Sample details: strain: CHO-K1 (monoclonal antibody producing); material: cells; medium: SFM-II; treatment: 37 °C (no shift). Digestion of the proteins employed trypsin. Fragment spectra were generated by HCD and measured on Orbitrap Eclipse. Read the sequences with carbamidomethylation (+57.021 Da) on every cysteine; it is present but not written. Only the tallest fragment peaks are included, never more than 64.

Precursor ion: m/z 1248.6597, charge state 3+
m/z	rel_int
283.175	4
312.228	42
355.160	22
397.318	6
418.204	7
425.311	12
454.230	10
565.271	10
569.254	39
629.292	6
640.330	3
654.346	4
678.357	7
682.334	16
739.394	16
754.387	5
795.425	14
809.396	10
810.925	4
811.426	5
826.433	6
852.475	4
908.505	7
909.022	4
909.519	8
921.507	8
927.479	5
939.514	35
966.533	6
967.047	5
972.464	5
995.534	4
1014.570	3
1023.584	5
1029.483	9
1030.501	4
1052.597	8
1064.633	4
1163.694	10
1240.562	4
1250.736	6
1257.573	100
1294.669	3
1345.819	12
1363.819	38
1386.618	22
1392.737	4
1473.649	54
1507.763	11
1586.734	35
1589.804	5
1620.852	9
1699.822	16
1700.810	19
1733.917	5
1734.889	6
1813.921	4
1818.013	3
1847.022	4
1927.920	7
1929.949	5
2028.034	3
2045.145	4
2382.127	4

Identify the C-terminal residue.
Arginine, R.

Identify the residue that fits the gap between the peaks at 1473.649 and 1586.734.
Gap: 113.085 | Match: leucine or isoleucine (L/I) | Residue mass: 113.084

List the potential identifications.
IVVIPGKVEEVSLPEQVDIIISEPMGYMLFNER (99%)

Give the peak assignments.
int. PGK at 283.175; b3 at 312.228; int. PEQ at 355.160; a4 at 397.318; y3 at 418.204; b4 at 425.311; int. PEQV at 454.230; y4 at 565.271; int. PEQVD at 569.254; y10(2+) at 629.292; int. PGKVEE at 640.330; y5 at 678.357; y6 at 809.396; b17(2+) at 909.022; b17(2+) iso1 at 909.519; b18(2+) at 966.533; y7 at 972.464; b19-NH3(2+) at 1014.570; y8 at 1029.483; b10 at 1064.633; b11 at 1163.694; b12 at 1250.736; y10 at 1257.573; b13-H2O at 1345.819; b13 at 1363.819; y11 at 1386.618; y12 at 1473.649; y13 at 1586.734; y14 at 1699.822; y16 at 1927.920; b19 at 2045.145

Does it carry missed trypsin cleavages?
Yes, 1: after K7.

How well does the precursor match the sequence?
m/z (calc) = 1248.6595; error = +0.2 ppm.

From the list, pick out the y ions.
y3, y4, y5, y6, y7, y8, y10, y11, y12, y13, y14 and y16.